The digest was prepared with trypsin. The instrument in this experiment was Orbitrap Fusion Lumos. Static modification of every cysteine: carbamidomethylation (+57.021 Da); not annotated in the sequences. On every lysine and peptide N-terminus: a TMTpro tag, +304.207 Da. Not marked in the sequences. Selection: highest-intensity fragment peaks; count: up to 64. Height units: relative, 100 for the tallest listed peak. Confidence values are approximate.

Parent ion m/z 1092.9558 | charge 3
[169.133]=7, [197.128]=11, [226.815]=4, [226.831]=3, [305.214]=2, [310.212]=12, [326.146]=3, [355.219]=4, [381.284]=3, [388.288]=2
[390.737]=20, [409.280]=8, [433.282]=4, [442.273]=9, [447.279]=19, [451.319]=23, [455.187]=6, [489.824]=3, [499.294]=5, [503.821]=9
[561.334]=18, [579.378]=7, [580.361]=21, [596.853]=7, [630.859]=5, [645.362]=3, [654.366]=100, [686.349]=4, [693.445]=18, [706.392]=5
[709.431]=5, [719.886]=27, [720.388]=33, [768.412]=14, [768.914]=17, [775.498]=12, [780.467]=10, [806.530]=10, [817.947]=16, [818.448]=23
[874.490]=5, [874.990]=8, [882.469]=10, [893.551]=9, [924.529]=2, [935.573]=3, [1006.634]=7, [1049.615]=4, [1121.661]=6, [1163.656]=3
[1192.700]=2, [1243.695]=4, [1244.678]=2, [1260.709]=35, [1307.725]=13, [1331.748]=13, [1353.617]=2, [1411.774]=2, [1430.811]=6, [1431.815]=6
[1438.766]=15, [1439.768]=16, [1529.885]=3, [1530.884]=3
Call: HGPLALIDADMPVIVVAPNNELLEK
Match probability: 99%
Formula: C136[13C]14H248N32[15N]4O42S | Calculated mass: 3275.8449 Da | Mass error: +0.2 ppm | Explained intensity: 90% | Bond coverage: 23 of 24 | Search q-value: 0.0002 | Precursor neutral mass: 3275.846 Da
Marked peaks:
- b10^2+, 654.366
- y8, 1260.709
- b11^2+ iso1, 720.388
- b11^2+, 719.886
- b13^2+ iso1, 818.448
- y1, 451.319
- y2, 580.361
- b5^2+, 390.737
- b6^2+, 447.279
- b8^2+, 561.334
- y3, 693.445
- b12^2+ iso1, 768.914
- b13^2+, 817.947
- b11 iso1, 1439.768
- b11, 1438.766
- b12^2+, 768.412
- b10, 1307.725
- y9, 1331.748
- int(PVI), 310.212
- int(PV), 197.128
- y4, 806.530
- b5, 780.467
- b1, 442.273
- b6, 893.551
- b7^2+, 503.821
- b14^2+ iso1, 874.990
- int(PVIV), 409.280
- b9^2+, 596.853
- int(PV-CO), 169.133
- b7, 1006.634
- int(PNNE), 455.187
- b8, 1121.661
- y10 iso1, 1431.815
- y10, 1430.811
- b2, 499.294
- b4, 709.431
- b14^2+, 874.490
- y8^2+, 630.859
- b4^2+, 355.219
- y6, 1049.615
- y11 iso1, 1530.884
- y5, 935.573
- b10-H2O^2+, 645.362
- int(PNN), 326.146
- y11, 1529.885
- y7, 1163.656
- whole tag, 305.214
- b9, 1192.700